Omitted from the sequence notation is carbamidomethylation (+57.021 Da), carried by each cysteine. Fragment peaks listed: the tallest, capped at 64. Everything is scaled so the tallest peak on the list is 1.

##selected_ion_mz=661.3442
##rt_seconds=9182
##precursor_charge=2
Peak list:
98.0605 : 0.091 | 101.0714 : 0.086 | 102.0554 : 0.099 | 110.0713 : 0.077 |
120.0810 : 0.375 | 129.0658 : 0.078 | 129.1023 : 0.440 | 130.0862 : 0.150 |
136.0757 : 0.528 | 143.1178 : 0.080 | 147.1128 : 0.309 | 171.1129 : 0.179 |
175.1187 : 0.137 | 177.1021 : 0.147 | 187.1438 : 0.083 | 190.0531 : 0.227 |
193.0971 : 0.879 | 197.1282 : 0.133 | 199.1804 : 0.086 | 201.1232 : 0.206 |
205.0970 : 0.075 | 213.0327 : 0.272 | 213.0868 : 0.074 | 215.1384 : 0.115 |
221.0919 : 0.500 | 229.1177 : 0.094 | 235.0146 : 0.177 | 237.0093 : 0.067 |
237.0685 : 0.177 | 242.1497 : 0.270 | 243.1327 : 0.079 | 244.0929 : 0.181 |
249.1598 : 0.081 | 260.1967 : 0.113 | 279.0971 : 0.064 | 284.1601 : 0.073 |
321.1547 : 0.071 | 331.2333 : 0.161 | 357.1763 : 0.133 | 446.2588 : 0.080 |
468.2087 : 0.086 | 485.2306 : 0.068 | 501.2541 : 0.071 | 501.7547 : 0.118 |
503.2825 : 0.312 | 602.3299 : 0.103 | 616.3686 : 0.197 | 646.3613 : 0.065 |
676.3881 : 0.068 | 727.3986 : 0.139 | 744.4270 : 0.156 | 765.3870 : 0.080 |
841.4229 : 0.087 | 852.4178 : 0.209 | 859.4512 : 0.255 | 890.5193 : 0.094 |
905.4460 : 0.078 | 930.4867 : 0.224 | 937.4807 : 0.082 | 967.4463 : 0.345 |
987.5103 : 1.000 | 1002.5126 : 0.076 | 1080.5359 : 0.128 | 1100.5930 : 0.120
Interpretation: GALLDSYANLER 98%
Calculated monoisotopic mass: 1320.6674 Da
Explained intensity: 19%
Backbone bonds with an ion: 8 of 11
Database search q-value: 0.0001
Precursor neutral mass: 1320.674 Da
Order not shown by the fragments: G1-A2, A8-N9, L10-E11
Peak assignments:
mz,ion
175.1187,y(1)
602.3299,y(5)
765.3870,y(6)
852.4178,y(7)
967.4463,y(8)
1080.5359,y(9)
129.0658,b(2)
242.1497,b(3)
905.4460,b(9)
101.0714,a(2)
102.0554,E immonium
136.0757,Y immonium
Another precursor seems to contribute: GYIGADQLGDALK [z=2] - y(1) 147.1128, b(2) 221.0919, y(2) 260.1967, y(3) 331.2333, y(4) 446.2588, y(5) 503.2825, y(6) 616.3686, y(7) 744.4270, y(8) 859.4512, y(9) 930.4867, y(10) 987.5103, y(11) 1100.5930

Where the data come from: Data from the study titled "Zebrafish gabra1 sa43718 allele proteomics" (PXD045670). The sample comes from Danio rerio. Recorded for this sample: material: whole brain homogenate. Protease used: trypsin. Analysis was carried out on Q Exactive.